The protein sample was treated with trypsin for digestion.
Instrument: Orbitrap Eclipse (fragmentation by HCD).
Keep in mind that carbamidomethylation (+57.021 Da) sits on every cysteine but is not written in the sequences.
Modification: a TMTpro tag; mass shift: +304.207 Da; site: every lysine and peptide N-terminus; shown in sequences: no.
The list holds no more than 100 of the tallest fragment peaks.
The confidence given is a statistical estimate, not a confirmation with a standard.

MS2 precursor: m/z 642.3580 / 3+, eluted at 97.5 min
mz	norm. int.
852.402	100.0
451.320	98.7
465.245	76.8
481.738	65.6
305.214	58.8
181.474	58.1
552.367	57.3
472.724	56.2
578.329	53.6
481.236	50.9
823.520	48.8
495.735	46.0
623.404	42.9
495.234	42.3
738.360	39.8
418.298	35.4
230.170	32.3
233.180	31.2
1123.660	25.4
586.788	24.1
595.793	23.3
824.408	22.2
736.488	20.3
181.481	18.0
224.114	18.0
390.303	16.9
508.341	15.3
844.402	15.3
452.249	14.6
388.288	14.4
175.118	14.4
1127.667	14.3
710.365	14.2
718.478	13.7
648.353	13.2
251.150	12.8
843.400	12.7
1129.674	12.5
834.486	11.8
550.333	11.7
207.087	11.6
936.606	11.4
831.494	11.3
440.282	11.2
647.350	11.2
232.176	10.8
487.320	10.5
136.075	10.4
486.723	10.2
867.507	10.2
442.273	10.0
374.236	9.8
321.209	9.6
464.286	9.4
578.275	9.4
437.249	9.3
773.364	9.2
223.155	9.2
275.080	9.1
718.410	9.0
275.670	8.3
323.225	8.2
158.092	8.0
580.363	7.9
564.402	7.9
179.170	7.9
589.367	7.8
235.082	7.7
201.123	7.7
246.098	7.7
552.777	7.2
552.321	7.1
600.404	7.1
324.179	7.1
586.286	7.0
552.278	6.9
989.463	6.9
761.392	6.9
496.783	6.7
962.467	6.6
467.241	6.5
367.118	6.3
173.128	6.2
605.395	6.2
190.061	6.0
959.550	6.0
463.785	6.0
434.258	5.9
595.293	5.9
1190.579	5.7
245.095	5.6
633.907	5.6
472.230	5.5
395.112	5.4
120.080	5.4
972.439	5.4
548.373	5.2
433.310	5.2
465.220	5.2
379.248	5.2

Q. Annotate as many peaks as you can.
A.
| m/z | ion |
|---|---|
| 305.214 | tag ion |
| 433.310 | y1-H2O |
| 437.249 | a1 |
| 451.320 | y1 |
| 465.245 | b1 |
| 486.723 | b5-NH3(2+) |
| 495.234 | b5(2+) |
| 495.735 | b5(2+)+i |
| 550.333 | a2 |
| 552.367 | y2 |
| 578.329 | b2 |
| 586.286 | b7-H2O(2+) |
| 595.293 | b7(2+) |
| 605.395 | y3-H2O |
| 623.404 | y3 |
| 710.365 | a3 |
| 718.478 | y4-H2O |
| 736.488 | y4 |
| 738.360 | b3 |
| 823.520 | y5 |
| 824.408 | a4 |
| 852.402 | b4 |
| 936.606 | y6 |
| 972.439 | b5-NH3 |
| 989.463 | b5 |

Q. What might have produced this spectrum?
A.
* CICNHLSLATK, probability 0.99

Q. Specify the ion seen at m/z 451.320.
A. Peak m/z 451.320 -> y1: the last residue (K), charge 1+.

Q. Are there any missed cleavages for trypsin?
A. Count: 0.

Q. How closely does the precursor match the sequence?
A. Computed m/z 642.3579, giving +0.1 ppm error.

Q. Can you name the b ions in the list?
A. b1, b2, b3, b4, b5 and b7.